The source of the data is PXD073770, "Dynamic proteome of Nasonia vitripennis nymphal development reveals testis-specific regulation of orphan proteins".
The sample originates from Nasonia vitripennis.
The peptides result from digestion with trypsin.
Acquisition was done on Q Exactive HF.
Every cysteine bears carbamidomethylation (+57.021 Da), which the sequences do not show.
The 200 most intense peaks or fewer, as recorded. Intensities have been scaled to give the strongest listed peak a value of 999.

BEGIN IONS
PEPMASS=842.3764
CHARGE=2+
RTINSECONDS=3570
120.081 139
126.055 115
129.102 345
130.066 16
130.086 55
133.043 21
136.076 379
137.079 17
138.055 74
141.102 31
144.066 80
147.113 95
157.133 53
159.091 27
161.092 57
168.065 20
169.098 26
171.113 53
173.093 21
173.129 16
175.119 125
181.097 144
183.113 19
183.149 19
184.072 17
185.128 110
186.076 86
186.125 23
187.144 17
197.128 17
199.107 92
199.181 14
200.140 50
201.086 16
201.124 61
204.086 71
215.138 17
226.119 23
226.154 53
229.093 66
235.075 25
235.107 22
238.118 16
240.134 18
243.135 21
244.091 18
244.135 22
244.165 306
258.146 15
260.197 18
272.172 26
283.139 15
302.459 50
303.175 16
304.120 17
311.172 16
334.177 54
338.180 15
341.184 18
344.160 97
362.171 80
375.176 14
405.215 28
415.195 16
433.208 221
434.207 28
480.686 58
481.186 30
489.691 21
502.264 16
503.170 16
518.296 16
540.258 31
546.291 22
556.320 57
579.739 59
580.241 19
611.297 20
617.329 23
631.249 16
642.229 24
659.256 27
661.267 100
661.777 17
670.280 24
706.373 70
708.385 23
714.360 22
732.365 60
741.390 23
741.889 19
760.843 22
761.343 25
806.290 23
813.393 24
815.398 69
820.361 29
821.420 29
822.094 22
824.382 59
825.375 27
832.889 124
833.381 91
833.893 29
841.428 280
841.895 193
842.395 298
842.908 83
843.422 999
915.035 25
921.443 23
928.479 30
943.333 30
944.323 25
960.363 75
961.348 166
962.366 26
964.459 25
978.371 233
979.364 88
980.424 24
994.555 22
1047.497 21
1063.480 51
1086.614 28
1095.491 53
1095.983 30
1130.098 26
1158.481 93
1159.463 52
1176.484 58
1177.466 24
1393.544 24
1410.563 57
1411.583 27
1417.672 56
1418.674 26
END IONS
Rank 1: NNNCGVM[+15.9949]TAPTYAIAA
Confidence: 0.90
Other possibilities: nothing close
Mods: oxidation on M7 | Precursor mass error: -0.6 ppm | Backbone bonds with an ion: 8 of 15 | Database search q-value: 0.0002 | Observed mass: 1682.738 Da | Order not shown by the fragments: N3-C4, G5-V6, T8-A9, P10-T11, Y12-A13
Assignments:
| m/z | ion |
|---|---|
| 161.092 | y2 |
| 706.373 | y7 |
| 229.093 | b2 |
| 503.170 | b4 |
| 659.256 | b6 |
| 806.290 | b7 |
| 978.371 | b9 |
| 1176.484 | b11 |
| 1410.563 | b13 |
| 642.229 | b6-NH3 |
| 960.363 | b9-H2O |
| 961.348 | b9-NH3 |
| 1158.481 | b11-H2O |
| 1159.463 | b11-NH3 |
| 1393.544 | b13-NH3 |
| 344.160 | internal PTY-H2O |
| 362.171 | internal PTY |
| 433.208 | internal APTY |
| 546.291 | internal PTYAI |
| 617.329 | internal PTYAIA |
| 133.043 | immonium C(cam) |
| 136.076 | immonium Y |
| 137.079 | immonium Y iso1 |
| 434.207 | internal APTY iso1 |